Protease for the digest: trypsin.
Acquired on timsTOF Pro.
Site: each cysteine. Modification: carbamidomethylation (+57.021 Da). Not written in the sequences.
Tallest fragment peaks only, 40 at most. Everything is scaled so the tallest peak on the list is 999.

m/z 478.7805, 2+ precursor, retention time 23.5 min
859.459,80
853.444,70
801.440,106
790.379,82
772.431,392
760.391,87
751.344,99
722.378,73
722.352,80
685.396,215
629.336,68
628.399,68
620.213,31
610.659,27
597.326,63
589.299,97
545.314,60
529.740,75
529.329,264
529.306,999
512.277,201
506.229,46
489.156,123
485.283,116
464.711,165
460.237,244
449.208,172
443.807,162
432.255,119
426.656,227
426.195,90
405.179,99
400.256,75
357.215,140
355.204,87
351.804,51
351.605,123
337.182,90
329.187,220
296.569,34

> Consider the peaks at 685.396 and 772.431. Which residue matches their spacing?
Difference 87.035, in line with serine (S) (residue mass 87.032).

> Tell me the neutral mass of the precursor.
955.546 Da [(m/z − 1.00728) × 2].

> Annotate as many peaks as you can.
432.255 [y4], 512.277 [y5-NH3], 529.306 [y5], 685.396 [y7], 772.431 [y8]

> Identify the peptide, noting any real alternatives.
ALSGVPGVTR
Estimated probability: 99%

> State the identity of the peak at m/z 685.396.
The peak at m/z 685.396 is assigned to y7, which represents the last 7 residues (GVPGVTR), charge 1+.